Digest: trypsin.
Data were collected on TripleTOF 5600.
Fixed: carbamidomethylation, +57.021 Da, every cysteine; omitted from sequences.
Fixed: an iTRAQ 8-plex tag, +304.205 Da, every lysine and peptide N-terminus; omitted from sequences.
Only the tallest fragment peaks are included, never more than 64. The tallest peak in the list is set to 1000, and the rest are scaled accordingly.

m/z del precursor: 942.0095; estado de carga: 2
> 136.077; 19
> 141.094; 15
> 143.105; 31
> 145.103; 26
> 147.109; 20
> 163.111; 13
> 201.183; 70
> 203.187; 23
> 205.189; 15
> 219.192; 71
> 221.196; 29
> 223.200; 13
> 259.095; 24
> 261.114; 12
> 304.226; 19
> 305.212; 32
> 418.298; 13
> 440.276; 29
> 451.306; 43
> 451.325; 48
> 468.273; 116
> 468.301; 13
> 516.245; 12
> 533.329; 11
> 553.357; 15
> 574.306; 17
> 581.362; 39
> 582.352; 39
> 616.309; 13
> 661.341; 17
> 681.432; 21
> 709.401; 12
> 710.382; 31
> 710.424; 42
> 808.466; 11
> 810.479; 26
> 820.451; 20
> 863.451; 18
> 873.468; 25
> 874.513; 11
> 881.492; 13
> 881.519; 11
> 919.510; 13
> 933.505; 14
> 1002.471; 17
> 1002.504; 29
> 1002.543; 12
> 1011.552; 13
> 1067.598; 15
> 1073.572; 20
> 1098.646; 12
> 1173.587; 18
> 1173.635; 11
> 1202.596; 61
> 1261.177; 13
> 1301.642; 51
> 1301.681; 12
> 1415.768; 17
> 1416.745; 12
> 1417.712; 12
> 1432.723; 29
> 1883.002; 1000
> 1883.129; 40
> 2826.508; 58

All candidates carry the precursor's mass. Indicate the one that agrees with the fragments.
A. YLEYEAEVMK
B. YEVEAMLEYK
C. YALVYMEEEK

Candidate A.

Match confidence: 99%
Identified fragments:
- 136.08: imm. Y
- 305.21: cleaved tag
- 440.28: a(1)
- 451.33: y(1)
- 468.27: b(1)
- 553.36: a(2)
- 581.36: b(2)
- 582.35: y(2)
- 681.43: y(3)
- 810.48: y(4)
- 873.47: b(4)
- 881.52: y(5)
- 933.51: parent-NH3^2
- 1002.50: b(5)
- 1073.57: b(6)
- 1173.64: y(7)
- 1202.60: b(7)
- 1301.64: b(8)
- 1415.77: y(9)
- 1432.72: b(9)